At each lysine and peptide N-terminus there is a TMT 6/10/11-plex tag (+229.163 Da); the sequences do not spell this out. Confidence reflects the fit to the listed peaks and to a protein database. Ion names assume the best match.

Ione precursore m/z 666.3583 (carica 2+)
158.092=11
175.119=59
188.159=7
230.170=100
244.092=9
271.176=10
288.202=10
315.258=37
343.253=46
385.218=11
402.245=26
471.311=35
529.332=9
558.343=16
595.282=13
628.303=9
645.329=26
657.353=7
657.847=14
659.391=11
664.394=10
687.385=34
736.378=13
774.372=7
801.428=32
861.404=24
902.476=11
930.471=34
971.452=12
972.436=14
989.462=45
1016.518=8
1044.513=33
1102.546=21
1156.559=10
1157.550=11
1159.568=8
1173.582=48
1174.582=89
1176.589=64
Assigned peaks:
m/z 175.12: y1
m/z 288.20: y2
m/z 402.25: y3
m/z 645.33: y5
m/z 774.37: y6
m/z 861.40: y7
m/z 989.46: y8
m/z 343.25: b1
m/z 471.31: b2
m/z 558.34: b3
m/z 687.39: b4
m/z 801.43: b5
m/z 930.47: b6
m/z 1044.51: b7
m/z 158.09: y1-NH3
m/z 271.18: y2-NH3
m/z 385.22: y3-NH3
m/z 628.30: y5-NH3
m/z 971.45: y8-H2O
m/z 972.44: y8-NH3
m/z 315.26: a1
m/z 659.39: a4
m/z 902.48: a6
m/z 1016.52: a7
m/z 657.35: precursor-H2O++
m/z 657.85: precursor-NH3++
m/z 244.09: internal EN
m/z 230.17: tag ion
Possible identities: {"IQSENENLR": 0.99}
Mods: only the fixed ones
Calculated mass: 1330.7044 Da
Mass error: -1.8 ppm
Explained intensity: 69%
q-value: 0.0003
Precursor neutral mass: 1330.702 Da
Residues the ladder does not order: none

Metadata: In terms of species, the sample is from Drosophila melanogaster. Sample conditions: run type: fraction series; strain: w1118; material: thorax (skeletal muscle), male; mixed conditions: age 1 week and 8 weeks; fraction: 4. The proteins underwent trypsin digestion. Instrument = Orbitrap Fusion; fragmentation = HCD.